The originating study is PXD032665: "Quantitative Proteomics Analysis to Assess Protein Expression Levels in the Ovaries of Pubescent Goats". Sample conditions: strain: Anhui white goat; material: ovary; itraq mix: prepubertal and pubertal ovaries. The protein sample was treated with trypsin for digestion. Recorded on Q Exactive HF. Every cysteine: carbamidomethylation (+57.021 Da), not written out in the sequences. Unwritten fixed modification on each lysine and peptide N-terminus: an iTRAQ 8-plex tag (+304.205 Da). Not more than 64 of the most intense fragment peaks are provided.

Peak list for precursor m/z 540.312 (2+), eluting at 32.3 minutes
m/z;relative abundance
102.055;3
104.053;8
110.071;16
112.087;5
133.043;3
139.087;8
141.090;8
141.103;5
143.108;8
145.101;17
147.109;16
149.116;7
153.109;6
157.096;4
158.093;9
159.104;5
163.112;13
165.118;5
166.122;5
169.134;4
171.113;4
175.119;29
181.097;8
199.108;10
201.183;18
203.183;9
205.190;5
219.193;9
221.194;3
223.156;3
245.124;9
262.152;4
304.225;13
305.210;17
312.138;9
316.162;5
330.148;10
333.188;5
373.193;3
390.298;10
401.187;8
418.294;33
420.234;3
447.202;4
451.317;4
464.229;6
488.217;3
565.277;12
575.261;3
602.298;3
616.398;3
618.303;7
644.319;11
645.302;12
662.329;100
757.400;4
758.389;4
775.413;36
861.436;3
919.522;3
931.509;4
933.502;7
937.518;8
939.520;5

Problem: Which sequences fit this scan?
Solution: IPTMASR
Certainty: almost certain, 99%
Lower-ranked matches: n/a

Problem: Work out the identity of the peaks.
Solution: 175.119 = y1; 262.152 = y2; 333.188 = y3; 464.229 = y4; 565.277 = y5; 662.329 = y6; 418.294 = b1; 616.398 = b3; 158.093 = y1-NH3; 245.124 = y2-NH3; 316.162 = y3-NH3; 447.202 = y4-NH3; 644.319 = y6-H2O; 645.302 = y6-NH3; 390.298 = a1; 171.113 = internal PT-CO; 181.097 = internal PT-H2O; 199.108 = internal PT; 312.138 = internal PTM-H2O; 330.148 = internal PTM; 401.187 = internal PTMA; 488.217 = internal PTMAS; 104.053 = Imm-M; 112.087 = Imm-R-NH3

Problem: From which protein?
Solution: CD63 antigen (CD63, A0A8C2N8C5), residues 157 to 163.